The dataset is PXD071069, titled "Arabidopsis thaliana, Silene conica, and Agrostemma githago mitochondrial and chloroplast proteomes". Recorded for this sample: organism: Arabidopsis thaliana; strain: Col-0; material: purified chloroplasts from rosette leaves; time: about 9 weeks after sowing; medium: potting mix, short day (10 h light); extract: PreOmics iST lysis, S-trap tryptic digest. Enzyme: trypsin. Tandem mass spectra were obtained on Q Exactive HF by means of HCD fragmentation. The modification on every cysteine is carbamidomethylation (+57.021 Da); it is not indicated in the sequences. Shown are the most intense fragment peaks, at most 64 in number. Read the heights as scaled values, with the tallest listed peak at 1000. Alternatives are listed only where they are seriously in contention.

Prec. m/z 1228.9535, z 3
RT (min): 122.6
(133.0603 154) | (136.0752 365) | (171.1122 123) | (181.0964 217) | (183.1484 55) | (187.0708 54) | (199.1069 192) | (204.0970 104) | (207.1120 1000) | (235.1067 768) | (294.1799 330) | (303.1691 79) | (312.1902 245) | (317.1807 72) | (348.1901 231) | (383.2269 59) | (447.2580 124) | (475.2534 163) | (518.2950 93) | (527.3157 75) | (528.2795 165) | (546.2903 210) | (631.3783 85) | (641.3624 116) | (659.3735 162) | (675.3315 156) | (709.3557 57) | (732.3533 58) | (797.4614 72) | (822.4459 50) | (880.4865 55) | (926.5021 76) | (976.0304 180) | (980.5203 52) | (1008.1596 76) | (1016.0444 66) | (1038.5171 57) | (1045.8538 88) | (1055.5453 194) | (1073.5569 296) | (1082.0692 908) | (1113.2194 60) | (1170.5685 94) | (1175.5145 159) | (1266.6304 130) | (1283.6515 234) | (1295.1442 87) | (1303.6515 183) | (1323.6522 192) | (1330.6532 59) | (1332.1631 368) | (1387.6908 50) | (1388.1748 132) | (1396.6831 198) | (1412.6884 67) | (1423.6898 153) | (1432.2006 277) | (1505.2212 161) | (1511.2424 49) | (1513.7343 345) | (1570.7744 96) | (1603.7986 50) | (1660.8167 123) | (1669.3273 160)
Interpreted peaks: 133.0603 [y(1) +N] | 204.0970 [y(2) +A] | 317.1807 [y(3) +L] | 527.3157 [y(5) +PI] | 641.3624 [y(6) +N] | 797.4614 [y(7) +R] | 926.5021 [y(8) +E] | 1055.5453 [y(9) +E] | 528.2795 [y(9)^2] | 1170.5685 [y(10) +D] | 1283.6515 [y(11) +I] | 976.0304 [y(17)^2] | 1082.0692 [y(19)^2 +PD] | 1303.6515 [y(24)^2] | 1332.1631 [y(25)^2 +G] | 1396.6831 [y(26)^2 +E] | 1432.2006 [y(27)^2 +A] | 1513.7343 [y(28)^2 +Y] | 1669.3273 [y(31)^2 +PTL] | 1113.2194 [y(31)^3] | 235.1067 [b(2) +AY] | 348.1901 [b(3) +L] | 546.2903 [b(5) +PT] | 659.3735 [b(6) +L] | 187.0708 [y(2)-17] | 1038.5171 [y(9)-17] | 1266.6304 [y(11)-17] | 1073.5569 [y(19)-17^2] | 1295.1442 [y(24)-17^2] | 1323.6522 [y(25)-17^2] | 1388.1748 [y(26)-17^2] | 1423.6898 [y(27)-17^2] | 1505.2212 [y(28)-17^2] | 1660.8167 [y(31)-17^2] | 207.1120 [a(2)] | 518.2950 [a(5)] | 631.3783 [a(6)] | 171.1122 [PT-28 internal] | 181.0964 [PT-18 internal] | 199.1069 [PT internal] | 294.1799 [LPT-18 internal] | 312.1902 [LPT internal] | 475.2534 [YLPT internal] | 675.3315 [PTLYAE internal] | 136.0752 [imm. Y]
Putative IDs:
* AYLPTLYAEGPSGSDPDRVLAIDIDEERNPILAN | high, 99%
PTMs: none; Formula: C162H254N42O56; Monoisotopic mass: 3683.8319 Da; Precursor error: +1.8 ppm; Matched intensity: 88%; Backbone bonds with an ion: 20 of 33; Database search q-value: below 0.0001; Residues the ladder does not order: A1-Y2, P4-T5, P11-D15, P16-D17, R18-D23, P30-I31